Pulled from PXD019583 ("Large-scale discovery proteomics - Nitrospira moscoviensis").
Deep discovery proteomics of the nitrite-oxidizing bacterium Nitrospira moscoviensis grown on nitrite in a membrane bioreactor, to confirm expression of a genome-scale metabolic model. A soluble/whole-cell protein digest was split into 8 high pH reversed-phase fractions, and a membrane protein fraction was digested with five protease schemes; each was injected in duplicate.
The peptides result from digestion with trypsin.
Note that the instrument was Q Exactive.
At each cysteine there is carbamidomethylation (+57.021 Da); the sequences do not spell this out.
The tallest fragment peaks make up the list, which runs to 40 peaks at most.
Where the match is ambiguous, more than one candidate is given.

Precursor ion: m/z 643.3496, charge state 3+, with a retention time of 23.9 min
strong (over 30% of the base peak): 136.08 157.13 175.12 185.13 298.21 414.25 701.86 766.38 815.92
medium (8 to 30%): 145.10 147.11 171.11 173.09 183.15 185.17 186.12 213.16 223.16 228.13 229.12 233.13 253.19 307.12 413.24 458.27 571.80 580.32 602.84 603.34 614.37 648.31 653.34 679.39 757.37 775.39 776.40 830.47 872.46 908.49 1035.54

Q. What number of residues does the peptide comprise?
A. 18 residues.

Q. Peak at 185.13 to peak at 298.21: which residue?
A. Observed difference: 113.08. Matching residue: leucine or isoleucine (L/I). Residue mass: 113.08.

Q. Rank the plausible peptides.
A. LAIVEPYAEDGRGVPSVR - 99%

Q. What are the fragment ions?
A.
y1	175.12
y4	458.27
y8^2	414.25
y11^2	571.80
y12^2	653.34
y13^2	701.86
y14^2	766.38
y15^2	815.92
y16^2	872.46
b2	185.13
b3	298.21
y14-H2O^2	757.37
a2	157.13
int. IV-CO	185.17
int. IV	213.16
int. VE	229.12
int. AIVE	413.24
Y immonium	136.08

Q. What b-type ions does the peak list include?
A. b2 and b3.

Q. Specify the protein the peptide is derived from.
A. Ribosome hibernation promoting factor (NITMOv2_1239, A0A0K2GAN6), residues 169 to 186.

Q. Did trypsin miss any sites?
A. 1: after R12.

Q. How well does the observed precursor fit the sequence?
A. The m/z should be 643.3461 in theory, so the error is +5.5 ppm.